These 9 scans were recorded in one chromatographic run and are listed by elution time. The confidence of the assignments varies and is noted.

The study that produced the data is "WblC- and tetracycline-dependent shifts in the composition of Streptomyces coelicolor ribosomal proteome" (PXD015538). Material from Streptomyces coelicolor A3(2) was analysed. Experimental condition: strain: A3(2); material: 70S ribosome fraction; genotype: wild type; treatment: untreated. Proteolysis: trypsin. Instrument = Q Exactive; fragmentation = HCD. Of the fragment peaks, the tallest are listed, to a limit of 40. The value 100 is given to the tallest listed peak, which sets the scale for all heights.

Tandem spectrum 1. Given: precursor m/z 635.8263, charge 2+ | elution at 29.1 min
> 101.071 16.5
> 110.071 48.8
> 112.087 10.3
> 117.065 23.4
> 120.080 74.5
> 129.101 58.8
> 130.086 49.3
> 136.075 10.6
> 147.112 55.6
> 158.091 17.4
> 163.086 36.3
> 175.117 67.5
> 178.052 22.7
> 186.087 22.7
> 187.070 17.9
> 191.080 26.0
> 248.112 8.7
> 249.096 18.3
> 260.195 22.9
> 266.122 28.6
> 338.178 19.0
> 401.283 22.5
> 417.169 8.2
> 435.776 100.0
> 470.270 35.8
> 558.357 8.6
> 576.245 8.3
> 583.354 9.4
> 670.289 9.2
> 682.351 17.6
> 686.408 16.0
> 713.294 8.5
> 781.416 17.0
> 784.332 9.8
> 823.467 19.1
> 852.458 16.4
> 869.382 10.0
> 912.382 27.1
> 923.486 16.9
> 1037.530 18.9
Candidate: (carb)-FEQHQAQVIK
Est. probability: 85%
Formula: C56H87N17O17
Peaks accounted for:
| m/z | ion |
|---|---|
| 120.08 | immonium F |
| 129.10 | y1-H2O+ |
| 147.11 | y1+ |
| 130.09 | y1-NH3+ |
| 110.07 | immonium H |
| 163.09 | a1+ |
| 912.38 | b7+ |
| 191.08 | b1+ |
| 260.20 | y2+ |
| 823.47 | y7+ |
| 101.07 | immonium Q |
| 686.41 | y6+ |
| 784.33 | b6+ |
| 558.36 | y5+ |
| 713.29 | b5+ |

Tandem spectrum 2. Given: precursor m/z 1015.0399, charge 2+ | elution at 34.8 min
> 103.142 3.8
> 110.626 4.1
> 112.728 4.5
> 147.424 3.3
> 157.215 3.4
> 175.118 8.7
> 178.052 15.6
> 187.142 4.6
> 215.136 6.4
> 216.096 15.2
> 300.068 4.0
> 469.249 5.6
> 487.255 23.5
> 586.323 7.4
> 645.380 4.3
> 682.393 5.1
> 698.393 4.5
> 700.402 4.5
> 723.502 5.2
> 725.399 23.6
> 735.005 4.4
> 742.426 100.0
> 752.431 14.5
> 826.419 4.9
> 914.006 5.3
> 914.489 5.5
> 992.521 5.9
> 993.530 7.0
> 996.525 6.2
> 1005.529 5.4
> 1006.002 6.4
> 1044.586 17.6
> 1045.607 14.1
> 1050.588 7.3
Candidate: TLSQQTLAATGVDPNTRVR at M+1
Est. probability: 90%
Formula: C84H146N28O30
Peaks accounted for:
| m/z | ion |
|---|---|
| 742.43 | y6+ |
| 725.40 | y6-NH3+ |
| 216.10 | int. SQ |
| 175.12 | y1+ |
| 215.14 | b2+ |
| 996.53 | y9-NH3+ |
| 469.25 | int. PNTR |
| 914.49 | b9+ |
| 1005.53 | p-H2O++ |
| 826.42 | b8-NH3+ |
| 187.14 | a2+ |
| 645.38 | y5+ |

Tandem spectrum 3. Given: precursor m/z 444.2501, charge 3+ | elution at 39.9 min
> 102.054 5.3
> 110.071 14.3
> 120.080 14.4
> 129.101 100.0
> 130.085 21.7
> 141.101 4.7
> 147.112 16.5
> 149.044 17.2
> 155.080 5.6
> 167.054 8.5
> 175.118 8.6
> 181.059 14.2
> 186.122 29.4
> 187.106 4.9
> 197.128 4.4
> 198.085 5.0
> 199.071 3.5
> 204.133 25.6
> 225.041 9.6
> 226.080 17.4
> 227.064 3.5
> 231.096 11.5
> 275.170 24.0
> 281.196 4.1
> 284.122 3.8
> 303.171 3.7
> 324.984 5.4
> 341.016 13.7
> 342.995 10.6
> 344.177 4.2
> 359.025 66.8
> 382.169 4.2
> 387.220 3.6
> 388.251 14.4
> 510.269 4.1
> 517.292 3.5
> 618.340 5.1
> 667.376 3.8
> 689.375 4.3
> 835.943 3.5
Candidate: QDVGKLATELAGK at M+1
Est. probability: 99%
Formula: C57H100N16O20
Peaks accounted for:
| m/z | ion |
|---|---|
| 129.10 | y1-H2O+ |
| 186.12 | y2-H2O+ |
| 204.13 | y2+ |
| 275.17 | y3+ |
| 130.09 | y1-NH3+ |
| 226.08 | b2-H2O+ |
| 147.11 | y1+ |
| 388.25 | y4+ |
| 102.05 | immonium E |
| 618.34 | y6+ |
| 187.11 | y2-NH3+ |
| 689.38 | y7+ |
| 344.18 | int. TEL |
| 382.17 | b4-H2O+ |
| 510.27 | b5-H2O+ |
| 227.06 | b2-NH3+ |
| 517.29 | y5+ |

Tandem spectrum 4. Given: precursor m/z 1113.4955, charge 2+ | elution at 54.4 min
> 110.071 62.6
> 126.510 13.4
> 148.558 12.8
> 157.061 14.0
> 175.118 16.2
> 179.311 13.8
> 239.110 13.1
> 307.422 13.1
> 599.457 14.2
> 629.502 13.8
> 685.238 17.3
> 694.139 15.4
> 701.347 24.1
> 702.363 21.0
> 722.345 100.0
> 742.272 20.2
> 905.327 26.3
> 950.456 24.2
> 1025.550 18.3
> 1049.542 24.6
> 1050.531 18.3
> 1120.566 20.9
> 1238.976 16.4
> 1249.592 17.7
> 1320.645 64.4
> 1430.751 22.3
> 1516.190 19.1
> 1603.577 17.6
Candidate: MENETHYAEAVIDNGAFGTR at M+1
Est. probability: 90%
Formula: C94H141N27O34S
Peaks accounted for:
| m/z | ion |
|---|---|
| 722.35 | y7+ |
| 1320.65 | y13+ |
| 110.07 | immonium H |
| 905.33 | b7+ |
| 1049.54 | y10+ |
| 950.46 | y9+ |
| 1120.57 | y11+ |
| 742.27 | b6+ |
| 1249.59 | y12+ |
| 175.12 | y1+ |
| 239.11 | int. TH |

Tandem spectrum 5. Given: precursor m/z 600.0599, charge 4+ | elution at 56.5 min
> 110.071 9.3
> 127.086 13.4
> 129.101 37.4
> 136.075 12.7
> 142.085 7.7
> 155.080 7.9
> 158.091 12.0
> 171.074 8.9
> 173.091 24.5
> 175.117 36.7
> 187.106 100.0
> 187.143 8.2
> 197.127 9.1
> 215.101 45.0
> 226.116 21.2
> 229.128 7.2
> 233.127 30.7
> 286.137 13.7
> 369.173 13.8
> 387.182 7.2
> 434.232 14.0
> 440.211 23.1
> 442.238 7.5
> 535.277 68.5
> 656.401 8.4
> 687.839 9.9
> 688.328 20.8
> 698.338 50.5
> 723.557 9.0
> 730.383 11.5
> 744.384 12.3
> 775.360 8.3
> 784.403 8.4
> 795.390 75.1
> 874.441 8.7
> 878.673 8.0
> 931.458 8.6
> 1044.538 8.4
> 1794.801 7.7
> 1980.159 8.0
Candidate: DVATAVKN(deam)SREMALLPYTSTAR at M+2
Est. probability: 90%
Formula: C102H171N29O35S
Peaks accounted for:
| m/z | ion |
|---|---|
| 187.11 | a2+ |
| 795.39 | y7+ |
| 535.28 | y5+ |
| 698.34 | y6+ |
| 215.10 | b2+ |
| 175.12 | y1+ |
| 173.09 | int. AT |
| 440.21 | b5-H2O+ |
| 434.23 | y4+ |
| 369.17 | b4-H2O+ |
| 286.14 | b3+ |
| 136.08 | immonium Y |
| 744.38 | b14++ |
| 158.09 | y1-NH3+ |
| 687.84 | b13++ |
| 155.08 | int. AT-H2O |
| 229.13 | y2-NH3+ |
| 387.18 | b4+ |

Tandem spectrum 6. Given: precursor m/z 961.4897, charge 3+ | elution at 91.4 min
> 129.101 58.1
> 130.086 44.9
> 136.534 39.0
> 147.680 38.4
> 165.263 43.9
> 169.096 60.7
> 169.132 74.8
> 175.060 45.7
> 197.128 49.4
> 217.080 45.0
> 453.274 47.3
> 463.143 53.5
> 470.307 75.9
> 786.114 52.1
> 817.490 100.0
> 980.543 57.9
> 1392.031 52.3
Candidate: TDSTIIYTHTDEAPALATYSFLPVVR at M+1
Est. probability: 60%
Peaks accounted for:
| m/z | ion |
|---|---|
| 817.49 | y7+ |
| 470.31 | y4+ |
| 980.54 | y8+ |
| 453.27 | y4-NH3+ |
| 217.08 | b2+ |

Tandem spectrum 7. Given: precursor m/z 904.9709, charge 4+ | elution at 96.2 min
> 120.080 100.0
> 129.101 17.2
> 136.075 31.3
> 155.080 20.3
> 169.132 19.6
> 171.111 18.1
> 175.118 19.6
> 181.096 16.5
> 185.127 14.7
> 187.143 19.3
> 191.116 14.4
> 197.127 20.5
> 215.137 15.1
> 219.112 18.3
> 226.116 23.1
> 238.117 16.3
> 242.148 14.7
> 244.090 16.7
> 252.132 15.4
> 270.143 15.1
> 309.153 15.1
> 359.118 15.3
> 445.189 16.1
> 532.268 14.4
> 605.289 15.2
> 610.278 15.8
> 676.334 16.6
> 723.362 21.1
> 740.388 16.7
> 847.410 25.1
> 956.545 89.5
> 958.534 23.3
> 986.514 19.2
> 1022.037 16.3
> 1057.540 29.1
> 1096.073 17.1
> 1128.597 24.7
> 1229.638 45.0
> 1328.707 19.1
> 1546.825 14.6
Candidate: IAANEAGITLDDQLFAGPTAVAFVTGDPVESAKGLR at M+2
Est. probability: 90%
Formula: C160H256N42O53
Peaks accounted for:
| m/z | ion |
|---|---|
| 120.08 | immonium F |
| 956.55 | y9+ |
| 1229.64 | y12+ |
| 1128.60 | y11+ |
| 226.12 | int. AGP |
| 723.36 | b8-NH3+ |
| 197.13 | int. PV |
| 155.08 | int. GP |
| 169.13 | int. PV-CO |
| 175.12 | y1+ |
| 187.14 | int. IT-CO |
| 986.51 | y20++ |
| 1328.71 | y13+ |
| 219.11 | int. FA |
| 171.11 | int. GI |
| 244.09 | int. NE |
| 740.39 | b8+ |
| 1022.04 | y21++ |
| 445.19 | int. TLDD |
| 610.28 | b7-NH3+ |
| 252.13 | int. PTA-H2O |
| 359.12 | int. DDQ |
| 215.14 | int. IT |
| 270.14 | int. PTA |
| 185.13 | b2+ |
| 242.15 | int. QL |
| 191.12 | int. FA-CO |

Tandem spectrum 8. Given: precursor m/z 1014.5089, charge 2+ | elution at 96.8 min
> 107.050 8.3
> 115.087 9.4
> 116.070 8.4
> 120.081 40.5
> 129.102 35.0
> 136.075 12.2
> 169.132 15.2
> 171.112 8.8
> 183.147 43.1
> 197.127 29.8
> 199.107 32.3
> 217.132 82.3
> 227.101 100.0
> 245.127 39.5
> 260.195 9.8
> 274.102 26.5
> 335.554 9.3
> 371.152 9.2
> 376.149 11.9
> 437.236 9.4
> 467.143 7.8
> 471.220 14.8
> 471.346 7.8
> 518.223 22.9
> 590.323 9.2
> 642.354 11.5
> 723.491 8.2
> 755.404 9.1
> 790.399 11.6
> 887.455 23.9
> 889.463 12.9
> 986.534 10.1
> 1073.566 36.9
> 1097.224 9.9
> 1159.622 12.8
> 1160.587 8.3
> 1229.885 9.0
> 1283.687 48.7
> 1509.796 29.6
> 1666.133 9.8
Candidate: SGEPFPEPISVGYMYILK at M+1
Est. probability: 90%
Formula: C96H143N19O27S
Peaks accounted for:
| m/z | ion |
|---|---|
| 1283.69 | y11+ |
| 120.08 | immonium F |
| 1073.57 | y9+ |
| 129.10 | y1-H2O+ |
| 1509.80 | y13+ |
| 274.10 | b3+ |
| 887.46 | y7+ |
| 518.22 | b5+ |
| 471.22 | int. EPFP |
| 136.08 | immonium Y |
| 642.35 | y11++ |
| 986.53 | y8+ |
| 260.20 | y2+ |
| 437.24 | int. PEPI |
| 371.15 | b4+ |
| 755.40 | y13++ |

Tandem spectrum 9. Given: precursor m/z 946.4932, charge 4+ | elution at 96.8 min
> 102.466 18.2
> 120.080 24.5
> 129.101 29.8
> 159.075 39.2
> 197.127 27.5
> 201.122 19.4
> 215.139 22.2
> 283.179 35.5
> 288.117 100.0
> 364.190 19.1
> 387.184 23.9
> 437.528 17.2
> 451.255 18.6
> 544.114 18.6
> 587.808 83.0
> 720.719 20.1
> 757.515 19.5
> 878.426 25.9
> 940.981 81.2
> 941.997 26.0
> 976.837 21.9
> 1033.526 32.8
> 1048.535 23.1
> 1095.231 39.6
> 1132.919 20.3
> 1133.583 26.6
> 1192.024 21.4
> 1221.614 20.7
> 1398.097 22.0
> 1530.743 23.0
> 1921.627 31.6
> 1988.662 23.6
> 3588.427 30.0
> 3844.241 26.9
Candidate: TGEVLSVAVGEGYLGRVVDPLGNPIDGLGEIETSGRR at M+1
Est. probability: 60%
Peaks accounted for:
| m/z | ion |
|---|---|
| 288.12 | b3+ |
| 587.81 | y11++ |
| 940.98 | y18++ |
| 159.08 | b2+ |
| 1133.58 | b23-NH3++ |
| 387.18 | b4+ |